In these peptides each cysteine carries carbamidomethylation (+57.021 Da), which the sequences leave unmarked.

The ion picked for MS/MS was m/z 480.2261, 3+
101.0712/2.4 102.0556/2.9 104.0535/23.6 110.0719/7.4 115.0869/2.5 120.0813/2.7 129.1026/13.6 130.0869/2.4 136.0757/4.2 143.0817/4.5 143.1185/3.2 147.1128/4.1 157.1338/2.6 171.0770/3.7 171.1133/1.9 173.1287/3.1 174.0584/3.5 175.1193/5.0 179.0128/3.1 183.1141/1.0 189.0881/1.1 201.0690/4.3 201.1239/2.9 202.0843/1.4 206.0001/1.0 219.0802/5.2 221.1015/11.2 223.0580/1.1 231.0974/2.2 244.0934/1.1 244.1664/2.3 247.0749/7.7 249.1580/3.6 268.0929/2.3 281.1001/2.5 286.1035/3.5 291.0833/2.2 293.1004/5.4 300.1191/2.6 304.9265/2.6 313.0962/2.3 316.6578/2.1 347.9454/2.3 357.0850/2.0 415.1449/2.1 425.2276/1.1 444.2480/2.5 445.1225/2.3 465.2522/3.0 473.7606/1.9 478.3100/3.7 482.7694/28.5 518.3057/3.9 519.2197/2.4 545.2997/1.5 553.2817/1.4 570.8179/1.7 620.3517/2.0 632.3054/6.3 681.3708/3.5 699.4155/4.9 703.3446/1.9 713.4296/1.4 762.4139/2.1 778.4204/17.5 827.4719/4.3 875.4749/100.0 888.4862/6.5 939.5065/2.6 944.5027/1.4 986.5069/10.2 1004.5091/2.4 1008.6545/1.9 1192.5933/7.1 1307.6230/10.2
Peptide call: MDSTEPPYSQKR
Probability correct: 0.99
Error: +0.4 ppm; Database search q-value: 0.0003
Peak assignments: y1 at 175.1193, y4 at 518.3057, y5 at 681.3708, y6 at 778.4204, y7 at 875.4749, y8 at 1004.5091, y9^2 at 553.2817, y10 at 1192.5933, y11 at 1307.6230, b2 at 247.0749, y8-H2O at 986.5069, a2 at 219.0802, internal ST-H2O at 171.0770, internal ST at 189.0881, internal TE at 231.0974, imm Q at 101.0712, imm E at 102.0556, imm M at 104.0535, imm Y at 136.0757

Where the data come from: Organisms in this study: Homo sapiens and Mus musculus. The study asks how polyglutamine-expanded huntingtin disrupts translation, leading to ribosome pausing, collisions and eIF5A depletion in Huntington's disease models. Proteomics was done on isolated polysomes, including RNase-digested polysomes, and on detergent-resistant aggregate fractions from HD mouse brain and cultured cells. Sample conditions: method: HCD, Orbitrap MS/MS peak list (MaxQuant). Cleavage enzyme: trypsin. Peaks come from MaxQuant's processed lists, in which most multiply charged fragments are given as 1+.